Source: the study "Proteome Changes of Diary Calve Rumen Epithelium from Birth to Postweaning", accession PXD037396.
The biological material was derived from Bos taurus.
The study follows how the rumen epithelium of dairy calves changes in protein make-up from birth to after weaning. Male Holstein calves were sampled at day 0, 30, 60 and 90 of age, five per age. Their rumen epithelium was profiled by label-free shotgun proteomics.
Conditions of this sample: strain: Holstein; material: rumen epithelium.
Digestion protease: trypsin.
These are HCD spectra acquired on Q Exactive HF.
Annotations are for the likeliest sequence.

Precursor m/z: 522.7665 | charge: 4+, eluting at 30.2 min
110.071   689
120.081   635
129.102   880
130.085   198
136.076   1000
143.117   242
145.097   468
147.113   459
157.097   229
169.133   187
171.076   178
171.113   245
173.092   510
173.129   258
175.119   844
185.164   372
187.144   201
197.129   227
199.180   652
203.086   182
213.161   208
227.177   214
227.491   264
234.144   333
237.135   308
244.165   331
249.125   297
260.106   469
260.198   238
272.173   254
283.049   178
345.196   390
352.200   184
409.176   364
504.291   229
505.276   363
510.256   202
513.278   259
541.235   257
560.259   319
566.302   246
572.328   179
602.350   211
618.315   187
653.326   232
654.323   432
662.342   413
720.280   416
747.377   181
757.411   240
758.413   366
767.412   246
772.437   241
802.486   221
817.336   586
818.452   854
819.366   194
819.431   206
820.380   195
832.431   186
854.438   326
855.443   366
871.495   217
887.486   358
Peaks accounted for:
ion	m/z
H immonium	110.071
F immonium	120.081
y1-H2O	129.102
y1-NH3	130.085
Y immonium	136.076
a2	145.097
y1	147.113
b2	173.092
y2	234.144
y4	510.256
b15-H2O++	854.438
Peptide call: TANKDHLVTAYNHLFESK
Conf.: 60%
Measured neutral mass: 2087.037 Da